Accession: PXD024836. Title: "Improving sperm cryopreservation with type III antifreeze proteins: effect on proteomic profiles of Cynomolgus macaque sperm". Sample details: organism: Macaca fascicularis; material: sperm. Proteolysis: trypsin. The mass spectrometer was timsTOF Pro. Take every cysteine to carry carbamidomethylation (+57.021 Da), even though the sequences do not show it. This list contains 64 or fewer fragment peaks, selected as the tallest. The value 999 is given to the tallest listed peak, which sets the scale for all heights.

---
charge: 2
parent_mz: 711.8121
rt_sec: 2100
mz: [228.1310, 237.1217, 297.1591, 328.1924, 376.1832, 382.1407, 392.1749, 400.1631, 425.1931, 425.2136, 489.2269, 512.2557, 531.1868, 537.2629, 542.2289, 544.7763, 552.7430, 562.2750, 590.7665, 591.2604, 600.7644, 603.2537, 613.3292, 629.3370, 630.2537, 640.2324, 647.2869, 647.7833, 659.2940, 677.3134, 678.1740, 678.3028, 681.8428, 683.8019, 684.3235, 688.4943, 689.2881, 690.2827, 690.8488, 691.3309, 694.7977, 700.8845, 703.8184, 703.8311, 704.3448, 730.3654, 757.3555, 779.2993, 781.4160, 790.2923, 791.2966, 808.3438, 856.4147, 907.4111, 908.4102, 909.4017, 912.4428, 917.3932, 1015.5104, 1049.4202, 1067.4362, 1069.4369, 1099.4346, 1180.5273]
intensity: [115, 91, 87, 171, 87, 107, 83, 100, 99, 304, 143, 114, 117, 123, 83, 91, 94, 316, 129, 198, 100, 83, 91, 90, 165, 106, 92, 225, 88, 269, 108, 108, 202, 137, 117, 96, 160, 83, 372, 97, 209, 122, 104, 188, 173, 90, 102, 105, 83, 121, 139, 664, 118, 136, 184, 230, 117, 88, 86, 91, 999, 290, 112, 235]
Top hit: GANLCVMDHFMK - confident, 99%
Modified residues: only the fixed ones
Formula: C60H95N17O17S3
Residues whose order the peaks leave open: G1-A2, F10-K12
Fragment annotation:
y8: 1067.4362
y6: 808.3438
y4: 562.2750
y3: 425.2136
y5: 677.3134
y9: 1180.5273
y10++: 647.7833
b11-NH3++: 630.2537
y7: 907.4111
y9++: 590.7665
y8-H2O: 1049.4202
y5-H2O: 659.2940